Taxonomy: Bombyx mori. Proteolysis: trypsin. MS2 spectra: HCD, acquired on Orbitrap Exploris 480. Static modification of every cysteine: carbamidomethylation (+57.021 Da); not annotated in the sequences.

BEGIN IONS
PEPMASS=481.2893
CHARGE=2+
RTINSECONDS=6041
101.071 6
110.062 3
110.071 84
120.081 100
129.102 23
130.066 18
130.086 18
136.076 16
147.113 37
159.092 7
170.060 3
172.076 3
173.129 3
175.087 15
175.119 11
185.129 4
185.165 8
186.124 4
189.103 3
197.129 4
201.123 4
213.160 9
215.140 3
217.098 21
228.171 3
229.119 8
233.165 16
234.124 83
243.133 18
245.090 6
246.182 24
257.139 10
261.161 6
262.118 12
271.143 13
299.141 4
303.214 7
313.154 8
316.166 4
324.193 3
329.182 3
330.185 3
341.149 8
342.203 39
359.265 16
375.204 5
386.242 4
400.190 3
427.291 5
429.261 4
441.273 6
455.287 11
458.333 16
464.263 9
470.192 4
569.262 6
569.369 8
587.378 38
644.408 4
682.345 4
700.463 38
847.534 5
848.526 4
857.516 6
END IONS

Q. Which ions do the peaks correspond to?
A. y1 +K (147.11), y2 +V (246.18), y3 +L (359.27), y4 +V (458.33), y5 +E (587.38), y6 +L (700.46), y7 +F (847.53), b2 +NF (262.12), b3 +L (375.20), y1-H2O (129.10), y1-NH3 (130.09), y2-H2O (228.17), y5-H2O (569.37), b2-NH3 (245.09), a2 (234.12), internal VL-CO (185.17), internal EV-CO (201.12), internal VL (213.16), internal LE-CO (215.14), internal EV (229.12), internal FL-CO (233.17), internal LE (243.13), internal FL (261.16), internal LEV-H2O (324.19), internal LEV (342.20), internal EVLV (441.27), internal LEVL (455.29), immonium F (120.08)

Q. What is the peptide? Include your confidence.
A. NFLEVLVK
Confidence: very high, 99%

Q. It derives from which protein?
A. Nuclear pore complex protein Nup205 (A0A8R2M2J1), residues 1840 to 1847.

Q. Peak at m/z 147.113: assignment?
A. The m/z 147.113 peak is y1, meaning the last residue (K), charge 1+.